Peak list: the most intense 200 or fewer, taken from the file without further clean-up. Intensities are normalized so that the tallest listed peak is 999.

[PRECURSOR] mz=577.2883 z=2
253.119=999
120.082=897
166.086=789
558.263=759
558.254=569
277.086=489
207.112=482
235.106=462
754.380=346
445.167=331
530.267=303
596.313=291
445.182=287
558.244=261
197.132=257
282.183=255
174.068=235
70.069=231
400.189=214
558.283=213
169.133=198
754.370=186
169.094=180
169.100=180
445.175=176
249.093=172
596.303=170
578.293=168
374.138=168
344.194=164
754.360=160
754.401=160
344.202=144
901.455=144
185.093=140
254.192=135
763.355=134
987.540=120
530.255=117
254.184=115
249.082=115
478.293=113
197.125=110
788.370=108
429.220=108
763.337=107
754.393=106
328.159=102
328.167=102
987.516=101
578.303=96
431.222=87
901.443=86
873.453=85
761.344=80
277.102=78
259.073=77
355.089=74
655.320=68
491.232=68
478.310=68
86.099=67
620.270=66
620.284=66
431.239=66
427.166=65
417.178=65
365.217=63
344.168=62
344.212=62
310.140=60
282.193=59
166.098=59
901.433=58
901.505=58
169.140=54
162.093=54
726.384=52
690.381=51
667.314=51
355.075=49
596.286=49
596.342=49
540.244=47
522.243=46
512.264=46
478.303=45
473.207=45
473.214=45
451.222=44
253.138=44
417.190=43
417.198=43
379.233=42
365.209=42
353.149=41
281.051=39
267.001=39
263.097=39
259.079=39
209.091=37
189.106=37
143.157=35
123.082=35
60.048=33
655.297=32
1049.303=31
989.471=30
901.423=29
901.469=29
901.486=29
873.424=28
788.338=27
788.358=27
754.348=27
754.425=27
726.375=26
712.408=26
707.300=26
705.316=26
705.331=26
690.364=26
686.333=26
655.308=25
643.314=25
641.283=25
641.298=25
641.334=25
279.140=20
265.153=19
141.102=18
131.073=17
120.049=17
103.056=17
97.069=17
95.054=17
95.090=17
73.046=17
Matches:
  M(+15.99)EPAIPVFSF (confidence 99%)
Chemical formula: C55H80N10O15S
Precursor mass error: +8.2 ppm
Intensity explained: 44%
Bonds covered: 8 of 9
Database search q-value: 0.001
Protein match: Protein O-glucosyltransferase 1 (POGLUT1, Q8NBL1)
Species: Homo sapiens
Fragment annotation: 166.086 [y1 +F], 253.119 [y2 +S], 400.189 [y3 +F], 596.303 [y5 +PV], 277.086 [b2 +M(+15.99)E], 374.138 [b3 +P], 445.175 [b4 +A], 558.263 [b5 +I], 655.320 [b6 +P], 754.380 [b7 +V], 901.443 [b8 +F], 235.106 [y2-H2O], 259.073 [b2-H2O], 310.140 [b3-CH4SO], 427.166 [b4-H2O], 540.244 [b5-H2O], 690.381 [b7-CH4SO], 120.049 [a1], 249.093 [a2], 417.178 [a4], 530.267 [a5], 726.384 [a7], 873.453 [a8], 282.183 [int PAI], 344.194 [int PVF], 379.233 [int PAIP], 431.222 [int PVFS], 478.303 [int PAIPV], 86.099 [immonium L/I], 120.082 [immonium F]

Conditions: Source species: Homo sapiens. Experimental condition: strain: LCL 721.220; material: B-lymphoblast cell line; genotype: HLA-B*44:05 W147A mutant with tapasin; extract: MHC class I immunoaffinity purified peptides, acid eluted; fraction: 4. The peptides were analyzed without enzymatic digestion. The spectra were recorded on TripleTOF 5600.